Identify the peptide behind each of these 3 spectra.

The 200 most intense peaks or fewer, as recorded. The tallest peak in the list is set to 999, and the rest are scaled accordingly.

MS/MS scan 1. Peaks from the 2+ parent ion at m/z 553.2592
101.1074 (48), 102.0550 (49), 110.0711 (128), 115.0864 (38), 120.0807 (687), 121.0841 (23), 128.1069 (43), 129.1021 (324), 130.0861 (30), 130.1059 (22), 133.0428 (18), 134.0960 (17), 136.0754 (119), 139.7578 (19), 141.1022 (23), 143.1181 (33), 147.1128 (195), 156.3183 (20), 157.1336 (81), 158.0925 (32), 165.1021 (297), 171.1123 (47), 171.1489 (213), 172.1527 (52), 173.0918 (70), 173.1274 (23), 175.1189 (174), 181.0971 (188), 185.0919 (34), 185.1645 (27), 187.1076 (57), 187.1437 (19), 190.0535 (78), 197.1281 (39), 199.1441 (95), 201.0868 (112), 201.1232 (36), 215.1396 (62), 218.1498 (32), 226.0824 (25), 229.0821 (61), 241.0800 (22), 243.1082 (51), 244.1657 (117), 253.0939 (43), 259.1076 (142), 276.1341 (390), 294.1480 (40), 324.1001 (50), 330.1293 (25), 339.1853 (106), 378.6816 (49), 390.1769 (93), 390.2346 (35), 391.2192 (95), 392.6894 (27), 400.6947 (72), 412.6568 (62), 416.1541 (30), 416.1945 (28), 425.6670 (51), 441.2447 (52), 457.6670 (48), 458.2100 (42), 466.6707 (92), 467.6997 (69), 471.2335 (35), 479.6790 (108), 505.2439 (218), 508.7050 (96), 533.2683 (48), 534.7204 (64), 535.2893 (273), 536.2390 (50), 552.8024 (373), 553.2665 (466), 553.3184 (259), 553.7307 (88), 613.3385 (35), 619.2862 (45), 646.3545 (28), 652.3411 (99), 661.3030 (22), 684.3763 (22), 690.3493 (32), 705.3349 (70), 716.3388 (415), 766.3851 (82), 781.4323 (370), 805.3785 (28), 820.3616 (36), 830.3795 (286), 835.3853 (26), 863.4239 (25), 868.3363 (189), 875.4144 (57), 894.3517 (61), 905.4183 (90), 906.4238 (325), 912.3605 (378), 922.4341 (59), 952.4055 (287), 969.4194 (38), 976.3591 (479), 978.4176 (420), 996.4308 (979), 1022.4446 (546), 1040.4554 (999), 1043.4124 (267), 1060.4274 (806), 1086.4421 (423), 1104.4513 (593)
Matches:
1) FQNPNPNM[+15.9949]K (99%)
PTMs: oxidation on M8 | Mass error: +1.5 ppm | Neutral mass: 1104.504 Da
Peak assignments:
mz,ion
101.1074,imm(K)
120.0807,imm(F)
121.0841,imm(F)+i
129.1021,y1-H2O
130.0861,y1-NH3
130.1059,y1-H2O+i
147.1128,y1
259.1076,b2-NH3
276.1341,b2
294.1480,y2
390.1769,b3
441.2447,y4-CH4SO
505.2439,y4
619.2862,y5
652.3411,y6-CH4SO
716.3388,y6
766.3851,y7-CH4SO
830.3795,y7

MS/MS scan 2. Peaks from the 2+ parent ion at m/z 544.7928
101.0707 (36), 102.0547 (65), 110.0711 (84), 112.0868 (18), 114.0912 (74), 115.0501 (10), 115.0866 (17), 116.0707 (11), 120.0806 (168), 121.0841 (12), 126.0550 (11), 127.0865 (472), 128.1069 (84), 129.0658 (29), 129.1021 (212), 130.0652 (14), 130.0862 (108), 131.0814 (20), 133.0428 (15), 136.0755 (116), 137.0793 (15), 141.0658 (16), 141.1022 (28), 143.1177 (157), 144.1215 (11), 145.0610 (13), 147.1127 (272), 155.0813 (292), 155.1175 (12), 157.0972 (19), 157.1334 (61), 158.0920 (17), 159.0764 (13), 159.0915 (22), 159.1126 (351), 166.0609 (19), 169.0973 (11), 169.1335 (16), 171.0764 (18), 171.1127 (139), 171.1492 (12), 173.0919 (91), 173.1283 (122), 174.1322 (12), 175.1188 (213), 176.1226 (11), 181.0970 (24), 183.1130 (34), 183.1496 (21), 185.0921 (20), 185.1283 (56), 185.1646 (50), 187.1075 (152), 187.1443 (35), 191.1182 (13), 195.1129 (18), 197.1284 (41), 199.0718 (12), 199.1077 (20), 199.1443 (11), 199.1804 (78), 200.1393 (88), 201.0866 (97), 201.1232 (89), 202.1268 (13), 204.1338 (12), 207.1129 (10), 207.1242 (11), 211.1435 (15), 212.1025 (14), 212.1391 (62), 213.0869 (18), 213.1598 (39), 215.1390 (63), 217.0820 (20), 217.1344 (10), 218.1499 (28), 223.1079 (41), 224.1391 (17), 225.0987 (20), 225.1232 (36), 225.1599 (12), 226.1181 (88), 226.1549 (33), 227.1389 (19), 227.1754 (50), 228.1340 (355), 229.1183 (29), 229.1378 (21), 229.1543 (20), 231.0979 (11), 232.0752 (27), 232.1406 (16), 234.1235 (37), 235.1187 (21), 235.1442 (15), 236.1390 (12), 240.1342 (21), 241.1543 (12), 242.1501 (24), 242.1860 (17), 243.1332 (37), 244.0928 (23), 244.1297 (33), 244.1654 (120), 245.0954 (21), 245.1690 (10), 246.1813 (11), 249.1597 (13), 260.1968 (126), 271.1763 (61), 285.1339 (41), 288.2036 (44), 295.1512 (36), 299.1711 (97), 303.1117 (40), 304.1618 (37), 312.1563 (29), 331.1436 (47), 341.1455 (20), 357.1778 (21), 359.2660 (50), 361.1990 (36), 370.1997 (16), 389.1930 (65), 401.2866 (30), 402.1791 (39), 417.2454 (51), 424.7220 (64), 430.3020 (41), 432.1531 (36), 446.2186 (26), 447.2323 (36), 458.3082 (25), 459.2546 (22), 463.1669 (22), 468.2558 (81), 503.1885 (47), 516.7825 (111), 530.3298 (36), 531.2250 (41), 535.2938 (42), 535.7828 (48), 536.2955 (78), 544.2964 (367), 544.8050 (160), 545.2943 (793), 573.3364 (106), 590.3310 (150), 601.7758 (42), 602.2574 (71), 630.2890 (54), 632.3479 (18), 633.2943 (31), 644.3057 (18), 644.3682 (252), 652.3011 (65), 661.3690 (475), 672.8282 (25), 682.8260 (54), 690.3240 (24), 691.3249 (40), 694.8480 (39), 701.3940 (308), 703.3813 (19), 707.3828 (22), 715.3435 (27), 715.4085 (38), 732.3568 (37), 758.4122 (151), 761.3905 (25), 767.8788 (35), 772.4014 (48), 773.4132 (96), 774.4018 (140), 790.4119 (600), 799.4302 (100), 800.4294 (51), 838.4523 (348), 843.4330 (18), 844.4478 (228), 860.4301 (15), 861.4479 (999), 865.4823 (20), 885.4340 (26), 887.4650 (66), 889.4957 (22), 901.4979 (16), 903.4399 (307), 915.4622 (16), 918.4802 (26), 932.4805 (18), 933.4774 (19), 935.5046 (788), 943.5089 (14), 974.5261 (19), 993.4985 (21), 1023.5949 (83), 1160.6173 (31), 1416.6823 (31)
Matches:
1) GGIAEAC[+57.0215]AVLK (99%)
PTMs: carbamidomethylation on C7 | Mass error: +1.3 ppm | Neutral mass: 1087.571 Da
Peak assignments:
mz,ion
102.0547,imm(E)
115.0501,b2
129.1021,y1-H2O
130.0862,y1-NH3
133.0428,imm(C(cam))
147.1127,y1
200.1393,a3
228.1340,b3
229.1378,b3+i
242.1501,GIA internal
242.1860,y2-H2O
260.1968,y2
271.1763,a4
299.1711,b4
303.1117,AC[+57.0215]A internal
331.1436,C[+57.0215]AV internal
359.2660,y3
402.1791,AC[+57.0215]AV internal
430.3020,y4
432.1531,AEAC[+57.0215] internal
535.7828,p-H2O^2
590.3310,y5
661.3690,y6
772.4014,y7-H2O
790.4119,y7
843.4330,y8-H2O
861.4479,y8
974.5261,y9

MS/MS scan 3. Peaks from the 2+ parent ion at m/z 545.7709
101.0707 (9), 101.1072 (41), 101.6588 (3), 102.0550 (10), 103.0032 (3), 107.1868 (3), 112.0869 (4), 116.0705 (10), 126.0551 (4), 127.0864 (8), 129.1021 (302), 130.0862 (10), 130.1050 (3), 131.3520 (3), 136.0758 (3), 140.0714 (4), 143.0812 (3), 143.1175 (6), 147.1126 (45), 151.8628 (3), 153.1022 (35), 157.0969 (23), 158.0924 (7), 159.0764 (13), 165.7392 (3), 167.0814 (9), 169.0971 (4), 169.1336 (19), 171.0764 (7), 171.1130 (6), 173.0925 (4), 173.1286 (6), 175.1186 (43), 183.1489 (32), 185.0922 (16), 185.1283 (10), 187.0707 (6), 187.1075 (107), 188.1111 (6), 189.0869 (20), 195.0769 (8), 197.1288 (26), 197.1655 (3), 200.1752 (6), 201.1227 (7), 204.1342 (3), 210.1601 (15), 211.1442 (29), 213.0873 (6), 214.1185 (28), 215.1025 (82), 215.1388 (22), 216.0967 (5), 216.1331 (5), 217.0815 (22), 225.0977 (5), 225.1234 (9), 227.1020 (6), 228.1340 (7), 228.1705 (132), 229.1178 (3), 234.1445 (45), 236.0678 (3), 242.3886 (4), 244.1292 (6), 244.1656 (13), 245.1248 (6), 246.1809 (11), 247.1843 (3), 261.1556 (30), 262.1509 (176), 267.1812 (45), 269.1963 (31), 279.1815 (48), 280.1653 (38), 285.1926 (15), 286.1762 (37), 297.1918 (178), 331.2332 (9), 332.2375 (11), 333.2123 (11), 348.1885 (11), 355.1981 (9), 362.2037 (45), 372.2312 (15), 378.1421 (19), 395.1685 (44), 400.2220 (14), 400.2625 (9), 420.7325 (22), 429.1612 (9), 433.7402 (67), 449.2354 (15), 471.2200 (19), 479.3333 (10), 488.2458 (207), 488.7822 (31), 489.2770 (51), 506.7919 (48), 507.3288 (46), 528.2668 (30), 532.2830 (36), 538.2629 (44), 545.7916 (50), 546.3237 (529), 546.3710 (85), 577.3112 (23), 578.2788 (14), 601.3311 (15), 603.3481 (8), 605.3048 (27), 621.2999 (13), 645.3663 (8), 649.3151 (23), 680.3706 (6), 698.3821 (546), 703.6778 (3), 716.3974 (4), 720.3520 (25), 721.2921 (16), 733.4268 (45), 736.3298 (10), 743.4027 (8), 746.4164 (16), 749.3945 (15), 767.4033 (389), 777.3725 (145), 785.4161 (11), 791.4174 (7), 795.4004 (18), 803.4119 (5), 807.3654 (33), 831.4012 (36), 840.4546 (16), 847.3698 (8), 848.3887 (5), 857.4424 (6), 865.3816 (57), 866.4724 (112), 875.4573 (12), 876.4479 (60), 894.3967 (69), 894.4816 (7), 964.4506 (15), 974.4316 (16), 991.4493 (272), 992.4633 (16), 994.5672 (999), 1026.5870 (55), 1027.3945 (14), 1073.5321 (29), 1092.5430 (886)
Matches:
1) DVVGAAETGSGK (90%)
PTMs: none | Mass error: -2.7 ppm | Neutral mass: 1089.527 Da
Peak assignments:
mz,ion
101.1072,imm(K)
102.0550,imm(E)
129.1021,y1-H2O
130.0862,y1-NH3
130.1050,y1-H2O+i
147.1126,y1
187.1075,a2
188.1111,a2+i
204.1342,y2
215.1025,b2
286.1762,a3
348.1885,y4
449.2354,y5
578.2788,y6
649.3151,y7
720.3520,y8
777.3725,y9
876.4479,y10

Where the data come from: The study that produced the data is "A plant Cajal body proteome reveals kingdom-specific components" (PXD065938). The sample was prepared from Nicotiana benthamiana. Proteolysis was carried out with trypsin. Processing: isotope clusters collapsed and converted to charge 1; other peaks left as measured.